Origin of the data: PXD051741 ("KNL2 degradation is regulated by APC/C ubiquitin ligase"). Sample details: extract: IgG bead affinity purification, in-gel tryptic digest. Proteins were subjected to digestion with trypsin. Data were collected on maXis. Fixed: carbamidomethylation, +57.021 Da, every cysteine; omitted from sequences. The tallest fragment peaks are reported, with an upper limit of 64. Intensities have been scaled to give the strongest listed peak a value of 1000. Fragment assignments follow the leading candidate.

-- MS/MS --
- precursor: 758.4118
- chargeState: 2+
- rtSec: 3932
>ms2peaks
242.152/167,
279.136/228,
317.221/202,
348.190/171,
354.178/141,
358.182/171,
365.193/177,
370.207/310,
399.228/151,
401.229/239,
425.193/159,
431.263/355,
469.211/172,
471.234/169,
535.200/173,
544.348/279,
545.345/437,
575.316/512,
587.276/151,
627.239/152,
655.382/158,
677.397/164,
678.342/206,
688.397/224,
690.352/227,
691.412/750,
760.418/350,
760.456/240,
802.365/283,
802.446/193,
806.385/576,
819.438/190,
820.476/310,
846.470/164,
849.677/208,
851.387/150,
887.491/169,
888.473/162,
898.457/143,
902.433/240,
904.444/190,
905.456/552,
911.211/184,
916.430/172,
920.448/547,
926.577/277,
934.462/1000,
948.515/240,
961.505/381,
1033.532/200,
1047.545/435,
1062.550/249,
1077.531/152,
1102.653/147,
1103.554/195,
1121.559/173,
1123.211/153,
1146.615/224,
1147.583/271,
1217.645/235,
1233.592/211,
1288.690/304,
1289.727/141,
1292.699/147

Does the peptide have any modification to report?
The answer is no.

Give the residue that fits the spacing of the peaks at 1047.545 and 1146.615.
For a gap of 99.070, the match is valine (V), with residue mass 99.068.

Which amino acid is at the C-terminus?
Arginine, written R.

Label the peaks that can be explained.
575.32 (y5); 688.40 (y6 +I); 819.44 (y7 +M); 934.46 (y8 +D); 1047.55 (y9 +L); 1146.62 (y10 +V); 1217.65 (y11 +A); 1288.69 (y12 +A); 370.21 (b4)

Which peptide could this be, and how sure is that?
VQAAVLDMIAEISR
Confidence in the match: near certain
Other contenders: none

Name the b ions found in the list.
b4.